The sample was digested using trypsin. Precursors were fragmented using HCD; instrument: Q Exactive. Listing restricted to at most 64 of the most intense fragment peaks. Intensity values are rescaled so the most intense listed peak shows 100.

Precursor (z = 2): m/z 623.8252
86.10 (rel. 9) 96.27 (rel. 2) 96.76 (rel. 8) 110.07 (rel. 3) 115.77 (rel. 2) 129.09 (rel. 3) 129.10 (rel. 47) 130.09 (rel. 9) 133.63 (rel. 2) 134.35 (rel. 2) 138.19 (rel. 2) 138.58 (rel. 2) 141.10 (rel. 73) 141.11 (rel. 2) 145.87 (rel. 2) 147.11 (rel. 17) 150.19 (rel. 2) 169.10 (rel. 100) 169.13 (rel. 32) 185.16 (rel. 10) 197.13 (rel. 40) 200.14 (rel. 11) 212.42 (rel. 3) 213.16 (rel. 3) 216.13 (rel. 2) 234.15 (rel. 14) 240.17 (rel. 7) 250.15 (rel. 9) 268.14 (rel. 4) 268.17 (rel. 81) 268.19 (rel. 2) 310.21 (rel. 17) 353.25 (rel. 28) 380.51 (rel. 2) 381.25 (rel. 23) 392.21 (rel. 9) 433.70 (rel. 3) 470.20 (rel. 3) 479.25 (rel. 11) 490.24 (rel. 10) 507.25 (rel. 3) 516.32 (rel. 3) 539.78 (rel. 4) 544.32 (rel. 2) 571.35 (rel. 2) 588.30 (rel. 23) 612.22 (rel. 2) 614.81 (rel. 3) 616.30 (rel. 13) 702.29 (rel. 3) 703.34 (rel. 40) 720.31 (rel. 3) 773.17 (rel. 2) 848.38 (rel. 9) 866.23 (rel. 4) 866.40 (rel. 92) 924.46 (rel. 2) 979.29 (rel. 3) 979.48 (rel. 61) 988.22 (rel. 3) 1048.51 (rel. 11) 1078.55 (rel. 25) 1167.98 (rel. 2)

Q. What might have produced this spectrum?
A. APVIYSHSSASK 99%

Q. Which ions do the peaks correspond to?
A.
86.10: imm L/I
110.07: imm H
129.10: y1-H2O
130.09: y1-NH3
141.10: a2
147.11: y1
169.10: b2
169.13: int(PV-CO)
185.16: int(VI-CO)
197.13: int(PV)
213.16: int(VI)
216.13: y2-H2O
234.15: y2
240.17: a3
250.15: b3-H2O
268.17: b3
310.21: int(PVI)
353.25: a4
381.25: b4
392.21: y4
433.70: y8++
479.25: y5
490.24: y9++
516.32: a5
539.78: y10++
544.32: b5
588.30: y11++
614.81: precursor-H2O++
616.30: y6
703.34: y7
848.38: y8-H2O
866.40: y8
924.46: b9-H2O
979.48: y9
1078.55: y10

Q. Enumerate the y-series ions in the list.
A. y1, y2, y4, y5, y6, y7, y8, y9, y10 and y11.

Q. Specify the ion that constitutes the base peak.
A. You are looking at b2 at m/z 169.10, which corresponds to the first 2 residues (AP), charge 1+.

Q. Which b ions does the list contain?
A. b2, b3, b4 and b5.